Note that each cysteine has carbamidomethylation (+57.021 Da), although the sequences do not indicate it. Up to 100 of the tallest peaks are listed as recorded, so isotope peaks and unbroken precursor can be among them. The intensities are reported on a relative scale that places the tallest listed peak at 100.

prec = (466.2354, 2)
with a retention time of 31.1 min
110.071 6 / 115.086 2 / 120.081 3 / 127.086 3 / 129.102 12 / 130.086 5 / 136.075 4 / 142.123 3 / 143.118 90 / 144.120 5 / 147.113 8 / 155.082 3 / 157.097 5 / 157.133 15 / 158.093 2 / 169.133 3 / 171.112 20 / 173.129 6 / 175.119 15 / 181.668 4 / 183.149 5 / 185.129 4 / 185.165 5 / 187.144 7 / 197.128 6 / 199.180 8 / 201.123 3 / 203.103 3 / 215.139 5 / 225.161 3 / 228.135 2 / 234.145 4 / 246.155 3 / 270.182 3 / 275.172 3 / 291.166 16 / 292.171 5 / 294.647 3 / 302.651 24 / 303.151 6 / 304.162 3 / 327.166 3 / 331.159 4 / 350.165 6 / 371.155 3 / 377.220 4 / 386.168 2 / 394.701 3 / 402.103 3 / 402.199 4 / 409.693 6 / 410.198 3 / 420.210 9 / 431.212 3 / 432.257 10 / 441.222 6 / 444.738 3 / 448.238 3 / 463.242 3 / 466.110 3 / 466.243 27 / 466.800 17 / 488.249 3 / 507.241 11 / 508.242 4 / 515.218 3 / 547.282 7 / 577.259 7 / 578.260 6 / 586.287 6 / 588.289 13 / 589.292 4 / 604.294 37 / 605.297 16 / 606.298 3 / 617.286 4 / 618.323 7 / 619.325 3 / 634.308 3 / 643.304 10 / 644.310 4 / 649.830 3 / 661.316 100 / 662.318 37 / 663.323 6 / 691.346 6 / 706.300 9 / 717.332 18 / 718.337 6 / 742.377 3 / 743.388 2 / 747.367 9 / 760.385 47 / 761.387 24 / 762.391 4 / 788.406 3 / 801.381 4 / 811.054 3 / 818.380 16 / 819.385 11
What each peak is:
| m/z | ion |
|---|---|
| 110.071 | imm H |
| 120.081 | imm F |
| 158.093 | y1-NH3 |
| 175.119 | y1 |
| 187.144 | a2 |
| 197.128 | b2-H2O |
| 215.139 | b2 |
| 294.647 | y4²⁺ |
| 304.162 | y2 |
| 350.165 | y5-H2O²⁺ |
| 409.693 | y6²⁺ |
| 410.198 | y6²⁺ M+1 |
| 441.222 | y3 |
| 588.289 | y4 |
| 589.292 | y4 M+1 |
| 717.332 | y5 |
| 718.337 | y5 M+1 |
| 818.380 | y6 |
| 819.385 | y6 M+1 |
First choice: LTEFHER [very high]
PTMs: none; Error: +0.3 ppm; Intensity explained: 15%
Likely interfering peptide: GIVGPSEGSK (2+, m/z 465.75): y1 147.113, b2 171.112, y2 234.145, b3 270.182, y3 291.166, y4 420.210, y5 507.241, y6 604.294, y7 661.316, y8 760.385

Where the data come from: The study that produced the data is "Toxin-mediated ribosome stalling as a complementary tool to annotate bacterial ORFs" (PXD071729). Organism: Mycobacterium tuberculosis H37Rv. The protein sample was treated with trypsin for digestion. Data were collected on Orbitrap Eclipse.